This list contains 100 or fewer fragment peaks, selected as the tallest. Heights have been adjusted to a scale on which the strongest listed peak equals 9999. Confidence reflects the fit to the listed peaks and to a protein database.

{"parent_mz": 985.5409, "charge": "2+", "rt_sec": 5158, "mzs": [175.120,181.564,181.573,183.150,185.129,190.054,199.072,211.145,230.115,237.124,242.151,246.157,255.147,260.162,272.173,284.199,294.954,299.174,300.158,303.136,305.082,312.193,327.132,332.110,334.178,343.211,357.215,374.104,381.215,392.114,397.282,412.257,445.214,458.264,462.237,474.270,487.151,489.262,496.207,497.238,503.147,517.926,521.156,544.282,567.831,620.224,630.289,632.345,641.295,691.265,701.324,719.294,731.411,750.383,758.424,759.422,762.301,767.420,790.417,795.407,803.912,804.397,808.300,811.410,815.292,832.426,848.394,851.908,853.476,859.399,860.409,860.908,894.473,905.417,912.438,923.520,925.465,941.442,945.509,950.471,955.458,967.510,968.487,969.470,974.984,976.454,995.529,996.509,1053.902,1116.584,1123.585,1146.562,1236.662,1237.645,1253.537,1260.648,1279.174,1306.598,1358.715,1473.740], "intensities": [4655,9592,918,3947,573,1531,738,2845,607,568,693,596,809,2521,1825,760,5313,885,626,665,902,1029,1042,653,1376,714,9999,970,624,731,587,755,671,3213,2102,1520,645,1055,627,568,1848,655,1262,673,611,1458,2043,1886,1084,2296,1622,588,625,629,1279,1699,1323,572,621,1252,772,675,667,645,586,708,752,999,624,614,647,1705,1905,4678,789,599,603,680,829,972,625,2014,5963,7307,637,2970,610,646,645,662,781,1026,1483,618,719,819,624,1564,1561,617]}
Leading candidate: YK[Acetyl]QK[Acetyl]YVTQILYTPLQ
Confidence: 85%
Elemental formula: C94H144N20O26; Monoisotopic mass: 1969.0561 Da; Precursor error: +5.7 ppm; Share of listed intensity explained: 20%; Bond coverage: 11 of 14; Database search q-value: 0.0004; From protein: SNF1 protein kinase subunit beta-3 (GAL83, Q04739); Neutral mass: 1969.067 Da; Stretches of unproven order: Y1-K2, L10-Y11, L14-Q15
What each peak is:
- y2-H2O, 242.151
- y2, 260.162
- b2, 334.178
- y3, 357.215
- b3-NH3, 445.214
- y4, 458.264
- b3, 462.237
- b7-H2O 2+, 489.262
- b4, 632.345
- b5, 795.407
- b6, 894.473
- b7, 995.529
- b8, 1123.585
- b9, 1236.662

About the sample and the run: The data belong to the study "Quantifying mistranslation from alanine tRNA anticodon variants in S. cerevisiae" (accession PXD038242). The sample was prepared from Saccharomyces cerevisiae. Recorded for this sample: material: cells; medium: medium lacking leucine and uracil. Proteolysis: trypsin. Mass spectrometer Orbitrap Eclipse, fragmentation HCD.